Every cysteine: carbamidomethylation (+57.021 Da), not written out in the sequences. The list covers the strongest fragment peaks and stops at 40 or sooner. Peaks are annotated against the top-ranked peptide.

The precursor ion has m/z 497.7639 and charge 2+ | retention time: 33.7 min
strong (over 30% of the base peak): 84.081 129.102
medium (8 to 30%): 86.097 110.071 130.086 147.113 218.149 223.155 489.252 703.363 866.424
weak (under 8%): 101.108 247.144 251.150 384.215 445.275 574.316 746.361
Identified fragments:
147.11	y1 +K
218.15	y2 +A
445.28	y5 +GGI
574.32	y6 +E
703.36	y7 +E
866.42	y8 +Y
129.10	y1-H2O
130.09	y1-NH3
101.11	a1
489.25	p-NH3^2
84.08	imm. K-NH3
86.10	imm. L/I
Putative peptide: KYEEGGIAK - confident
Precursor mass error: +0.1 ppm
Bonds covered: 6 of 8
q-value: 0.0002
Precursor neutral mass: 993.513 Da
Order taken from the database: G5-I7

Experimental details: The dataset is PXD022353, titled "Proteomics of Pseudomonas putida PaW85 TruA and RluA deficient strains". Sample from Pseudomonas putida KT2440. The sample: strain: PaW85 (KT2440 isogenic); material: whole cells; genotype: truA deletion; medium: M9 glucose + casamino acids; time: mid-log phase. The protease here was trypsin. Measured on LTQ Orbitrap XL.